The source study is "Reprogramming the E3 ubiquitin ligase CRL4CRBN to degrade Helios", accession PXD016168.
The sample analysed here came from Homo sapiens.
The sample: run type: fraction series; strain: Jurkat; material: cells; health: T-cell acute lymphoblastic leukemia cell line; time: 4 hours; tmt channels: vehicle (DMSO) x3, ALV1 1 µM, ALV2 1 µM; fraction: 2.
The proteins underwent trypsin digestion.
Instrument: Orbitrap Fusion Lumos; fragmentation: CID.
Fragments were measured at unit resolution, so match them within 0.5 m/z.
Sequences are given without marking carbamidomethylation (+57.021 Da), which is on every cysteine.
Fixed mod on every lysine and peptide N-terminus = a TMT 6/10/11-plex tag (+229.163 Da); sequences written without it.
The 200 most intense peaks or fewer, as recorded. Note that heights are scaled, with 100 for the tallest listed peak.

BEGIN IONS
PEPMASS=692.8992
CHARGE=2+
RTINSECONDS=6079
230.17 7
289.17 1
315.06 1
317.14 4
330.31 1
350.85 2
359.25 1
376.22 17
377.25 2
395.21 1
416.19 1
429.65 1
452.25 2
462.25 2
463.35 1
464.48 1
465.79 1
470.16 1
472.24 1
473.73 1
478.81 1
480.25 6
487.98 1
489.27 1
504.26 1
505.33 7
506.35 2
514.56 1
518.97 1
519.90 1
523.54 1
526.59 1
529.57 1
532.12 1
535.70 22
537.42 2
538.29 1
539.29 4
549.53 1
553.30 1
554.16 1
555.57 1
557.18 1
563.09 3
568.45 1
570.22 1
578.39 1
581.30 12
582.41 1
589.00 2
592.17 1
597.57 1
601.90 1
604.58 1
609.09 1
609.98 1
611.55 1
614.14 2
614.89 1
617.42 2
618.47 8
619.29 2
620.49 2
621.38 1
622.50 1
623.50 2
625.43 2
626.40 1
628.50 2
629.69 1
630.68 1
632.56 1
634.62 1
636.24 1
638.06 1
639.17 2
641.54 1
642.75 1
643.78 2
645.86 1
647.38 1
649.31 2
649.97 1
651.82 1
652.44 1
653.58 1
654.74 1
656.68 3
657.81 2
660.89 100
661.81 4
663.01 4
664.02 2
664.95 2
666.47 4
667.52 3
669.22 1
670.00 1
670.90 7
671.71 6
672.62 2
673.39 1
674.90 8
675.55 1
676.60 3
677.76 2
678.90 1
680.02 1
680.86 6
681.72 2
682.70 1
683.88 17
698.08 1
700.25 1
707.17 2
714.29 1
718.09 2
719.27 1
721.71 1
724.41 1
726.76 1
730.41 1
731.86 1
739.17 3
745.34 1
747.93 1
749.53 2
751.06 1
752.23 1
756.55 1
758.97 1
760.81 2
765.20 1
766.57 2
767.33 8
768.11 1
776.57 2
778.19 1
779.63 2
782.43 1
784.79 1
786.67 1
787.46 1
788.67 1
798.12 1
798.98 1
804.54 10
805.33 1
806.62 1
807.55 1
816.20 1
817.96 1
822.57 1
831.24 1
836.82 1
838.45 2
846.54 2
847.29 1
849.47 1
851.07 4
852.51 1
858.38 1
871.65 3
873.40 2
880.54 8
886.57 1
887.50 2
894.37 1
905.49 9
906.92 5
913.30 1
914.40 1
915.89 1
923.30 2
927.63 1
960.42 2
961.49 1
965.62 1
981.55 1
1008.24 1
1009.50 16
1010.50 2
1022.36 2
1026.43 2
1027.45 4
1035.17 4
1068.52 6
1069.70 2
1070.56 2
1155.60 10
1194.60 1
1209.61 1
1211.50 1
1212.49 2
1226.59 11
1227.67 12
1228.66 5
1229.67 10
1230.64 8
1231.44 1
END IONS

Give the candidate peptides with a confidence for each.
SYTWLEK, secure

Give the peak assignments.
376.22 y1 | 505.33 y2 | 618.47 y3 | 804.54 y4 | 905.49 y5 | 1068.52 y6 | 317.14 b1 | 480.25 b2 | 581.30 b3 | 767.33 b4 | 880.54 b5 | 1009.50 b6 | 683.88 precursor-H2O²⁺ | 377.25 y1 isotope | 506.35 y2 isotope | 582.41 b3 isotope | 619.29 y3 isotope | 1010.50 b6 isotope | 1069.70 y6 isotope

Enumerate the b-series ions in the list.
b1, b2, b3, b4, b5 and b6.

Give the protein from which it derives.
Distal membrane-arm assembly complex protein 2 (DMAC2, Q9NW81), residues 73 to 79.

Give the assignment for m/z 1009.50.
Ion: b6. m/z: 1009.50. Corresponds to the first 6 residues (SYTWLE), charge 1+.